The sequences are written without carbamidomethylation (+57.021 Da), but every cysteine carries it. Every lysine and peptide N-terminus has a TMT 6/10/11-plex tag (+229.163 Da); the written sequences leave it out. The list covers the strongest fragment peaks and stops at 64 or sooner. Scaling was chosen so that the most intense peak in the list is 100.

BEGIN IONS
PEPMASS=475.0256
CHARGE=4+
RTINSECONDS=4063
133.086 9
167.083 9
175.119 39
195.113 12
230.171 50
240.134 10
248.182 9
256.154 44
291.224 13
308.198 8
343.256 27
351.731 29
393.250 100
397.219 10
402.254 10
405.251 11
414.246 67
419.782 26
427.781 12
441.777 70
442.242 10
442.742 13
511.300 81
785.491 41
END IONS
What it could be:
1. KDT[Phospho]PPPLVPPAAR (prob. 0.99)
Chemical formula: C78[13C]8H144N19[15N]2O24P; Cleavages seen: 5 of 12; Source protein: Methylosome protein WDR77 (Wdr77, Q99J09); Residues: 3-15; Taxon: Mus musculus; Precursor neutral mass: 1896.073 Da; Residues the ladder does not order: K1-D2, P4-V8, P10-A12
Identified fragments: 175.119 = y1, 414.246 = y4, 511.300 = y5, 256.154 = y5++, 351.731 = b2++, 442.242 = b3++, 397.219 = y4-NH3, 785.491 = b3-H3PO4, 393.250 = b3-H3PO4++, 441.777 = b4-H3PO4++, 195.113 = int(PP), 240.134 = int(PAA), 308.198 = int(PPL), 405.251 = int(PPPL), 230.171 = cleaved tag

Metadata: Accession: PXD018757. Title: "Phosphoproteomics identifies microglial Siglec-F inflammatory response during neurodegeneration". Species of origin: Mus musculus. Conditions of this sample: method: TMT labelled, phosphopeptide enrichment, LC-MS/MS. enzyme=trypsin. Dissociation method: HCD.